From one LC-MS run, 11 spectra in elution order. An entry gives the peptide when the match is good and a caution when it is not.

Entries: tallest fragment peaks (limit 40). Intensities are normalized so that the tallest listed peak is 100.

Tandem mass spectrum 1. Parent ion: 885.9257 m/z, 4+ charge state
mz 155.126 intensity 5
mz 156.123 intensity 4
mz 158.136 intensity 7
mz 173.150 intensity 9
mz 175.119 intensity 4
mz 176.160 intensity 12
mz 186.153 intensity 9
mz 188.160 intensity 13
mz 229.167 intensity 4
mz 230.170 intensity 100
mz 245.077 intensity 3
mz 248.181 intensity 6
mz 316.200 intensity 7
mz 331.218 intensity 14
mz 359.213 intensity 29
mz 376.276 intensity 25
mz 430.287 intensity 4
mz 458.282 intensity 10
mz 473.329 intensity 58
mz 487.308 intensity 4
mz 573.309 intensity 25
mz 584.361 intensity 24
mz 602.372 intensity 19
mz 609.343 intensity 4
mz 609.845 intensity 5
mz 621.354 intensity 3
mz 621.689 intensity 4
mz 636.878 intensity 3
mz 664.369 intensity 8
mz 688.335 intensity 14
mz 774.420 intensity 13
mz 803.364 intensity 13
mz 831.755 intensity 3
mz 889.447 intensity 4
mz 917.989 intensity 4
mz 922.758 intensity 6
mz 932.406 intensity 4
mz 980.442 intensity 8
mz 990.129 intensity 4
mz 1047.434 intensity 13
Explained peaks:
376.276 y1
473.329 y2
602.372 y3
774.420 y5
889.447 y6
621.354 y10^3+
664.369 y11^3+
831.755 y15^3+
359.213 b1
458.282 b2
573.309 b3
688.335 b4
803.364 b5
932.406 b6
1047.434 b7
922.758 b17^3+
584.361 y3-H2O
331.218 a1
430.287 a2
245.077 DE internal
487.308 EK(tmt) internal
230.170 tag ion
621.689 y10^3+ iso1
Peptide: (tmt)-EVDDDEDEEEDEK(tmt)K(tmt)EEDGDEPK(tmt) selected as M+1 (99%)
Backbone bonds with an ion: 14 of 21; Residues whose order the peaks leave open: E8-D11, K13-E16, G18-D19

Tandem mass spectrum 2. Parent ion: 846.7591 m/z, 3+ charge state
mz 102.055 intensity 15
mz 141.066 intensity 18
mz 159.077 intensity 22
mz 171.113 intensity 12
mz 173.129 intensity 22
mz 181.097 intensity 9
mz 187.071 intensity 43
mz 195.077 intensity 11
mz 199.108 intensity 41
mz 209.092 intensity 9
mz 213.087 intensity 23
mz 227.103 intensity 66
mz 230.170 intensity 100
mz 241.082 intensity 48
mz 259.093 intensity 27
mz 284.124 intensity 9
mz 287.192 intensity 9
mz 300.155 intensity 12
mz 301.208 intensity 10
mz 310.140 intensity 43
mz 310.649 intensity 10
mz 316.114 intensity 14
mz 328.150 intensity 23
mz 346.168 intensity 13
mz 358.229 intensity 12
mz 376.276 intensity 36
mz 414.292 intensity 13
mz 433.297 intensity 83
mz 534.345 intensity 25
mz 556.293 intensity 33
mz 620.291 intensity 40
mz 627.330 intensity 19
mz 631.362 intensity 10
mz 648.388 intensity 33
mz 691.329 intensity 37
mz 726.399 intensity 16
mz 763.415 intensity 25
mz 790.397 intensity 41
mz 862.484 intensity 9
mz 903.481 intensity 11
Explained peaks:
376.276 y1
433.297 y2
534.345 y3
648.388 y4
763.415 y5
862.484 y6
287.192 b1
358.229 b2
620.291 b4
691.329 b5
790.397 b6
903.481 b7
631.362 y4-NH3
556.293 b4-CH4SO
627.330 b5-CH4SO
726.399 b6-CH4SO
300.155 IGE internal
310.140 PET-H2O internal
316.114 GEE internal
328.150 PET internal
102.055 E immonium
230.170 tag ion
Peptide: (tmt)-GAM(ox)DAVIGEEEPETVDNTGK(tmt) selected as M+2 (99%)
Backbone bonds with an ion: 12 of 19; Residues whose order the peaks leave open: M3-D4, G8-T14

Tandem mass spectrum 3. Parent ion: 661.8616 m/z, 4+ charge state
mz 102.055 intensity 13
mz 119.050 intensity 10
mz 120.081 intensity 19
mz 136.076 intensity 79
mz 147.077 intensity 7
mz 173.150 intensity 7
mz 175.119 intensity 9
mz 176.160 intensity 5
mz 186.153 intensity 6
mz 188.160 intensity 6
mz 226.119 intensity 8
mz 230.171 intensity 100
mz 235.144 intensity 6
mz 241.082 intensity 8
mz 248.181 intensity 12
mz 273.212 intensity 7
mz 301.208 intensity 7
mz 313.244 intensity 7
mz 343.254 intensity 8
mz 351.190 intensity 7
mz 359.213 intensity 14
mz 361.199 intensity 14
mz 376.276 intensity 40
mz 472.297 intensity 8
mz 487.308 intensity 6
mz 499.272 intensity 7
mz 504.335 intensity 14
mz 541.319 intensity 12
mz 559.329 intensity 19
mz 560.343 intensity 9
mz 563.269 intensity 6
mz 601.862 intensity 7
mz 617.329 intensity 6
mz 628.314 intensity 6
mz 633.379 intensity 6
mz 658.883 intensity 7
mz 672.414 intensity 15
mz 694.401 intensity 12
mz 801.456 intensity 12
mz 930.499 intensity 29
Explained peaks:
376.276 y1
504.335 y2
633.379 y3
560.343 y5^2+
359.213 b1
472.297 b2
559.329 b3
672.414 b4
801.456 b5
930.499 b6
487.308 y2-NH3
541.319 b3-H2O
102.055 E immonium
136.076 Y immonium
230.171 tag ion
Peptide: (tmt)-EISLEEYVANM(ox)K(tmt)EEQK(tmt) selected as M+1 (99%)
Backbone bonds with an ion: 10 of 15; Residues whose order the peaks leave open: Y7-M11, K12-E13

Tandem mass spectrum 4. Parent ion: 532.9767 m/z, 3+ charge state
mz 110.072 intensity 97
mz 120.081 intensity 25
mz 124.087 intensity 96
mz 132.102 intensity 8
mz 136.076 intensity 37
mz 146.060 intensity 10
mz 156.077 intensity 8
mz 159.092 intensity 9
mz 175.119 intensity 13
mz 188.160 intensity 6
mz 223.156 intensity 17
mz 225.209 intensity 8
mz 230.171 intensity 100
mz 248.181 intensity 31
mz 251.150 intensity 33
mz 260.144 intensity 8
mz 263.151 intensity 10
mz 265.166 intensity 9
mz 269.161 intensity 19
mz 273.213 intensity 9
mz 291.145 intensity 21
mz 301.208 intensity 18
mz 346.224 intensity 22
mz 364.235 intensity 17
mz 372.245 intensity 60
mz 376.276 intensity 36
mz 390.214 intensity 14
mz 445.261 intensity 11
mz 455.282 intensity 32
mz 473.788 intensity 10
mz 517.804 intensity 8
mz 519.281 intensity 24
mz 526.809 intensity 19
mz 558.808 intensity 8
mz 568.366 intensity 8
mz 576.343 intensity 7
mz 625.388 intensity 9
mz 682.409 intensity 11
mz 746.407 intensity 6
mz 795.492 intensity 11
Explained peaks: none made
Peptide: no reliable match

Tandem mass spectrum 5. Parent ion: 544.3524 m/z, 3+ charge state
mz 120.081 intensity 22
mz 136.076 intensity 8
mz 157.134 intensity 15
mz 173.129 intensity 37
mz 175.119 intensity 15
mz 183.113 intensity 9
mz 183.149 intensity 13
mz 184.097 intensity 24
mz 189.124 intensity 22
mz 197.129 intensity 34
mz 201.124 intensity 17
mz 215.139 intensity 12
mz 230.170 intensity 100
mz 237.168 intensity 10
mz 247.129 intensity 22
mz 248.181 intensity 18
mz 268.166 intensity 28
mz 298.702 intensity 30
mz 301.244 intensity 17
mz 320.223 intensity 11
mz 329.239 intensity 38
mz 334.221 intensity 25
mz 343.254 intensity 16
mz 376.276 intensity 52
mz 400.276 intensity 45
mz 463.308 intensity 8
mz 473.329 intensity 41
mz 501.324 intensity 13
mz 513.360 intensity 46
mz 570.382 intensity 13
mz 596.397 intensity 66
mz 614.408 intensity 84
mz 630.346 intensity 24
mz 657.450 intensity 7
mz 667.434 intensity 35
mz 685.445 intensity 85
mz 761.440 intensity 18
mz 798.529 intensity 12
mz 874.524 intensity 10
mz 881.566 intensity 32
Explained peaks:
376.276 y1
473.329 y2
237.168 y2^2+
657.450 y4
343.254 b1
501.324 b3
761.440 b5
874.524 b6
136.076 Y immonium
230.170 tag ion
Peptide: (tmt)-LTGPYLVLAPK(tmt) selected as M+1 (98%)
Backbone bonds with an ion: 7 of 10; Residues whose order the peaks leave open: T2-G3, P4-Y5, L8-A9

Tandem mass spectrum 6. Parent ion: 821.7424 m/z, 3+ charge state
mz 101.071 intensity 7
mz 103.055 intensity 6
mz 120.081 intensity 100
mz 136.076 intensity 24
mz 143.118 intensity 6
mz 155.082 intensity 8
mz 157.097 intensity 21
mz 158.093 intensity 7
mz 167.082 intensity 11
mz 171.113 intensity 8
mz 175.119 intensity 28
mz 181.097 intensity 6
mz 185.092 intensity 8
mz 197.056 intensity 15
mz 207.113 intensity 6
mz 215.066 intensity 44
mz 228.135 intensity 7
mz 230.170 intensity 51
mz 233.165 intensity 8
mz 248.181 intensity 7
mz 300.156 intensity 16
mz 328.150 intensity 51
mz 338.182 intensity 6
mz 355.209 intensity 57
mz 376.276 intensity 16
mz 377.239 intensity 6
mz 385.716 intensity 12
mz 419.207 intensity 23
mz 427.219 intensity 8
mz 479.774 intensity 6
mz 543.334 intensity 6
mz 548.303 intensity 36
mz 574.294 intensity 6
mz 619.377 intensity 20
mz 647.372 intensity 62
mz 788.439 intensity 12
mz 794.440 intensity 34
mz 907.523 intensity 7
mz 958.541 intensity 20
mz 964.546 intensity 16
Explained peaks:
175.119 y1
419.207 y3
377.239 b1
548.303 b3
647.372 b4
794.440 b5
907.523 b6
964.546 b7
158.093 y1-NH3
355.209 y3-CH4SO
619.377 a4
143.118 IG-CO internal
157.097 GV internal
167.082 PS-H2O internal
171.113 IG internal
185.092 PS internal
228.135 VQ internal
101.071 Q immonium
120.081 F immonium
136.076 Y immonium
230.170 tag ion
Peptide: (tmt)-FGNVFIGVQPSFGYEGDPM(ox)R selected as M+1 (85%)
Backbone bonds with an ion: 8 of 19; Residues whose order the peaks leave open: G2-N3, V8-D17, P18-M19

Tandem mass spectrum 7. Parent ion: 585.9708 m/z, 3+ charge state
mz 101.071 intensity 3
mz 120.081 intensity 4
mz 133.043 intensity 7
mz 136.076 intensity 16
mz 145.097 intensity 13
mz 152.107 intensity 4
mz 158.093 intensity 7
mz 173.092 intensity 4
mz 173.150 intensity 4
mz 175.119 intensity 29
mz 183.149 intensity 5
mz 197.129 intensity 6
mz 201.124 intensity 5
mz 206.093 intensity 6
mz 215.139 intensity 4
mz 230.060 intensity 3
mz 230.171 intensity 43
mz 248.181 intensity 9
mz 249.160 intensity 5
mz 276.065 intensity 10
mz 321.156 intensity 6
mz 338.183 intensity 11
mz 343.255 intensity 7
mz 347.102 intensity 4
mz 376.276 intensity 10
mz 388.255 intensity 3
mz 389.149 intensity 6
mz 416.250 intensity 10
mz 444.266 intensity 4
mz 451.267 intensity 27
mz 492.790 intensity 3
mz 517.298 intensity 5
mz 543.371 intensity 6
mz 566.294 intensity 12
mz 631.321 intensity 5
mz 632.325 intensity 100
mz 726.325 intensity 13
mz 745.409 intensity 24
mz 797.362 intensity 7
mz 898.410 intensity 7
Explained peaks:
175.119 y1
338.183 y2
451.267 y3
566.294 y4
726.325 y5
797.362 y6
898.410 y7
416.250 b1
517.298 b2
632.325 b3
745.409 b4
158.093 y1-NH3
321.156 y2-NH3
388.255 a1
145.097 TA-CO internal
173.092 TA internal
197.129 LT-H2O internal
215.139 LT internal
276.065 C(cam)D internal
347.102 AC(cam)D internal
389.149 C(cam)DL internal
133.043 C(cam) immonium
136.076 Y immonium
230.171 tag ion
Peptide: (tmt)-WTDLLTAC(cam)DLYR (99%)
Backbone bonds with an ion: 11 of 11; Residues whose order the peaks leave open: none

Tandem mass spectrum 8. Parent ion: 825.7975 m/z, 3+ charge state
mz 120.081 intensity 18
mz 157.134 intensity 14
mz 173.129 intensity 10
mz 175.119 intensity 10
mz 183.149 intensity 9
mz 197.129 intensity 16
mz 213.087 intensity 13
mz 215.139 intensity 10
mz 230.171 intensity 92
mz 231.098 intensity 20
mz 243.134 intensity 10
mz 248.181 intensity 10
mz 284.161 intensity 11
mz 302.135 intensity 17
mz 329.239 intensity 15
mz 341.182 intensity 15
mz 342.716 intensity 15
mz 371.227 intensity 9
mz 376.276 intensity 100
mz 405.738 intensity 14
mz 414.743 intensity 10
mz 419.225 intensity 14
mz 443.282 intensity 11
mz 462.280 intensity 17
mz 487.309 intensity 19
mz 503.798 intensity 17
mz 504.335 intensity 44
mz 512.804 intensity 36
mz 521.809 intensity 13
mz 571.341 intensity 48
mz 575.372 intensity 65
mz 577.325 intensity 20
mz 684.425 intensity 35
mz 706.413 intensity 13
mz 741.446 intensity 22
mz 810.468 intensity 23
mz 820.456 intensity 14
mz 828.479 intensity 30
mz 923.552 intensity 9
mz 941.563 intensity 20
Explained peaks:
376.276 y1
504.335 y2
575.372 y3
706.413 y4
820.456 y5
329.239 b1
443.282 b2
571.341 b3
684.425 b4
741.446 b5
828.479 b6
941.563 b7
487.309 y2-NH3
810.468 b6-H2O
923.552 b7-H2O
197.129 IT-H2O internal
213.087 TE-H2O internal
215.139 IT internal
231.098 TE internal
243.134 IE internal
302.135 TEA internal
371.227 IGSI internal
230.171 tag ion
Peptide: (tmt)-VNQIGSITEAIEAVNMAQK(tmt) selected as M+1 (99%)
Backbone bonds with an ion: 12 of 18; Residues whose order the peaks leave open: T8-V14

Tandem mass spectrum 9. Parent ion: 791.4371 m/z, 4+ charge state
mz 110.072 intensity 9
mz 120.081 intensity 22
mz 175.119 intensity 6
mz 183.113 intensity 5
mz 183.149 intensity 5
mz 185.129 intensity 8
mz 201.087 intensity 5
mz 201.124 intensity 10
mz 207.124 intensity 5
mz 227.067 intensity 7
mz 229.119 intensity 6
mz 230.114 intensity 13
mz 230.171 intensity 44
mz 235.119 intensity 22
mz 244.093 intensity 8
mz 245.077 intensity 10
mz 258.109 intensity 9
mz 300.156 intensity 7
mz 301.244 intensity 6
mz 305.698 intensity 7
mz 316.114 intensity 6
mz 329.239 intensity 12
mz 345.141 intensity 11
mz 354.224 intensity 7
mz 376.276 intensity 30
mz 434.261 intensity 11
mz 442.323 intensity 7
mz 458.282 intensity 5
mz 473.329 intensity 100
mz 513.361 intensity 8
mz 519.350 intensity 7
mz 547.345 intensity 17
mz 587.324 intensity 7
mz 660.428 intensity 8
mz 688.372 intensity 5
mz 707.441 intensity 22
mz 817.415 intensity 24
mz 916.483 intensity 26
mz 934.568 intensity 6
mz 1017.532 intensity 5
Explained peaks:
376.276 y1
473.329 y2
305.698 y3^2+
707.441 y4
354.224 y4^2+
934.568 y7
329.239 b1
458.282 b2
587.324 b3
688.372 b4
817.415 b5
916.483 b6
1017.532 b7
301.244 a1
183.113 VT-H2O internal
185.129 AL internal
201.087 EA internal
201.124 VT internal
207.124 PH-CO internal
227.067 DE-H2O internal
229.119 EV internal
230.114 TQ internal
235.119 PH internal
244.093 QD internal
245.077 DE internal
258.109 AAD internal
300.156 ADI internal
316.114 DEA internal
345.141 TQD internal
110.072 H immonium
230.171 tag ion
Peptide: (tmt)-VEETEVTQDEALAAADIVIAGVPHPK(tmt) selected as M+2 (90%)
Backbone bonds with an ion: 12 of 25; Residues whose order the peaks leave open: Q8-I19, A20-V22

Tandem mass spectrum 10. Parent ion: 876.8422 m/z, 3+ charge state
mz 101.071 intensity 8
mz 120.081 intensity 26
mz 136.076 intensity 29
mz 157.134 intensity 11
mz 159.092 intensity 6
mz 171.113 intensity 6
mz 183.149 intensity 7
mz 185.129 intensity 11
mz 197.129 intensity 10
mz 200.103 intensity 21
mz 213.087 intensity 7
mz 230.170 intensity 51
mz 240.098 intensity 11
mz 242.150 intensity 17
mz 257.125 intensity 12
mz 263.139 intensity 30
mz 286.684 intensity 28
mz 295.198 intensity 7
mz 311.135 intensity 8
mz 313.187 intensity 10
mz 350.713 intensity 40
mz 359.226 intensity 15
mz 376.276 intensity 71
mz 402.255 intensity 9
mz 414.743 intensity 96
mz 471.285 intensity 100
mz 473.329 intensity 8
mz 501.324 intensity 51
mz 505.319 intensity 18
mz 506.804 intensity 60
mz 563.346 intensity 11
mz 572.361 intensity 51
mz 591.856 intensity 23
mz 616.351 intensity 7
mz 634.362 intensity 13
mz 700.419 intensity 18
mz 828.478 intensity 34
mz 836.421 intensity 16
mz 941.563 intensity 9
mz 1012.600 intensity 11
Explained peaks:
376.276 y1
505.319 y2
634.362 y3
836.421 y5
402.255 b2
501.324 b3
572.361 b4
700.419 b5
828.478 b6
941.563 b7
1012.600 b8
616.351 y3-H2O
473.329 a3
242.150 ALG internal
313.187 QLA internal
101.071 Q immonium
230.170 tag ion
Peptide: (tmt)-ATVAQQLALGLAIAQLSDEEK(tmt) selected as M+1 (99%)
Backbone bonds with an ion: 11 of 20; Residues whose order the peaks leave open: A1-T2, L9-L16, S17-D18

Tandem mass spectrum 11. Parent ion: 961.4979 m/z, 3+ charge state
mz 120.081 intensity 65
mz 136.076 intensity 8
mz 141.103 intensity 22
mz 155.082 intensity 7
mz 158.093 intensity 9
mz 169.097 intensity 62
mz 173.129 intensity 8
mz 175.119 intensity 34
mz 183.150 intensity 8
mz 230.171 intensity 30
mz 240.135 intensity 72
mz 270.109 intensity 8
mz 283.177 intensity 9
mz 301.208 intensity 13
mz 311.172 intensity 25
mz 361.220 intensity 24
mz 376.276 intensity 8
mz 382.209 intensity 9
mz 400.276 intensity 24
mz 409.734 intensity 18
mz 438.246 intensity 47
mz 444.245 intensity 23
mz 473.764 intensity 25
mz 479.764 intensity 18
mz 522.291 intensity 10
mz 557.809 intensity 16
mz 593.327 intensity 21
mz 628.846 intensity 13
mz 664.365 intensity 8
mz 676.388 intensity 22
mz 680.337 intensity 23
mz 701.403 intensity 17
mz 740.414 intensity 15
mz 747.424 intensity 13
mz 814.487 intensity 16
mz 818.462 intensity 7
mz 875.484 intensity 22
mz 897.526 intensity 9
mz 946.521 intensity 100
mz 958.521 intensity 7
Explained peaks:
175.119 y1
361.220 y3
680.337 y6
301.208 b1
676.388 b4
747.424 b5
818.462 b6
875.484 b7
946.521 b8
158.093 y1-NH3
240.135 APA internal
311.172 APAA internal
382.209 PAAAA internal
120.081 F immonium
230.171 tag ion
Peptide: (tmt)-AFLDAAGAPAAAAAGFASALAADGFDSVR selected as M+1 (90%)
Backbone bonds with an ion: 9 of 28; Residues whose order the peaks leave open: F2-D4, P9-D23, G24-D26, S27-V28

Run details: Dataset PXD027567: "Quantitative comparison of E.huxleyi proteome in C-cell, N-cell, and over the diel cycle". The analysed material came from Emiliania huxleyi. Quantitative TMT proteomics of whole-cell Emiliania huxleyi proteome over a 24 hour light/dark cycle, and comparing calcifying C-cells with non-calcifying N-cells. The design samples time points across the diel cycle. Cells sonicated in SDS buffer, FASP/on-filter tryptic digest, TMT labelling, C18 desalting; nanoLC (EASY-nLC 1000, C18, 4 h gradient) on Q Exactive HF. Proteolytic enzyme: trypsin. The mass spectrometer used was Q Exactive HF, with HCD as the fragmentation method.